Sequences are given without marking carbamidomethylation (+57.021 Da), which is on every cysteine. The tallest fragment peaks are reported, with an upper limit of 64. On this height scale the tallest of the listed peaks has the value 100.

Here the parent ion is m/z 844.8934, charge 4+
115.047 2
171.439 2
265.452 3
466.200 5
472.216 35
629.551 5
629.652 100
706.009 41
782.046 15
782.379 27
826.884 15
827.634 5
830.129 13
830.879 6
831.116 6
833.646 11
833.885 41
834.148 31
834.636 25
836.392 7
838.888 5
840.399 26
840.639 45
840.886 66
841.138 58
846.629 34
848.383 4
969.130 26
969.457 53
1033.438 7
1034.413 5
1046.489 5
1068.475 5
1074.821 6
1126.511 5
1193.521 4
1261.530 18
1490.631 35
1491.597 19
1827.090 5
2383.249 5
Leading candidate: RAEDFQGNDLDNDPNRGNQVERPQMTFGR (60%); or something else (40%)
Measured neutral mass: 3375.544 Da
Identified fragments:
472.216	b4+
629.652	y16+++
706.009	y18+++
782.046	y20+++
782.379	y20+++ iso1
840.399	p-H2O++++
840.639	p-NH3++++
840.886	p-NH3++++ iso1
841.138	p-NH3++++ iso2
969.130	y25+++
969.457	y25+++ iso1
1033.438	b9+
1261.530	b11+
1490.631	b13+

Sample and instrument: Species of origin: Homo sapiens. Protease for the digest: trypsin. Fragmentation type: HCD.